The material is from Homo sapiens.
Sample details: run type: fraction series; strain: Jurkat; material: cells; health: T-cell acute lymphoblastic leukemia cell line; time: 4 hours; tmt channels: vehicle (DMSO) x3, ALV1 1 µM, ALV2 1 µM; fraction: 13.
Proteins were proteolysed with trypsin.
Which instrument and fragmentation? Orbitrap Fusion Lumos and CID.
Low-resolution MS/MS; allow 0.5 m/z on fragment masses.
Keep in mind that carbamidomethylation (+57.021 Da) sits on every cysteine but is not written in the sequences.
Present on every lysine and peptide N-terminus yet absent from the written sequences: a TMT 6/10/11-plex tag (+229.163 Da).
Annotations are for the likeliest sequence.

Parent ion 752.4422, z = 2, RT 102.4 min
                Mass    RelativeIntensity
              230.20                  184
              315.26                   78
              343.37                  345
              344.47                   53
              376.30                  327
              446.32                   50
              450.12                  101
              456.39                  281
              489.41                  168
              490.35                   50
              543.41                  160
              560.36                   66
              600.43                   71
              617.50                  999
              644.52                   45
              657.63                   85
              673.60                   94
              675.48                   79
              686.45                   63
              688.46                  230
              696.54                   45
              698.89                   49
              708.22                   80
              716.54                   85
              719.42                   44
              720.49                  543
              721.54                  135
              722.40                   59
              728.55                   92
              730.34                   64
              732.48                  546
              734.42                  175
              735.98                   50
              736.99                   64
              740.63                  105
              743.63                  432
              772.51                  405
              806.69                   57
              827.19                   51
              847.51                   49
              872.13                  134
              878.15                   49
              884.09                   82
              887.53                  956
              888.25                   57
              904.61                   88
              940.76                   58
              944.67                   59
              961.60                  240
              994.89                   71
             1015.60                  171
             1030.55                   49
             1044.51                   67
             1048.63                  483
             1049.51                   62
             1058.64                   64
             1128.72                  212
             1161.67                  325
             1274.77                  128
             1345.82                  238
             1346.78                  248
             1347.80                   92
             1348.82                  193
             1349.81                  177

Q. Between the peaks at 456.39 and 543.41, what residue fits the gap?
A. A difference of 87.02 is observed; it matches serine (S), residue mass 87.03.

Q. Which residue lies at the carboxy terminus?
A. Lysine, i.e. K.

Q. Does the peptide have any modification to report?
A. No modification to report.

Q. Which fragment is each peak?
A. y1 (376.30); y2 (489.41); y3 (560.36); y4 (617.50); y5 (732.48); y6 (847.51); y7 (904.61); y8 (961.60); y9 (1048.63); y10 (1161.67); b1 (343.37); b2 (456.39); b3 (543.41); b6 (772.51); b7 (887.53); b9 (1015.60); b10 (1128.72); y9-H2O (1030.55); a1 (315.26); p-H2O++ (743.63); y2 M+1 (490.35); y9 M+1 (1049.51)

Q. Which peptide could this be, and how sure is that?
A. LLSGGDDGALK (99%)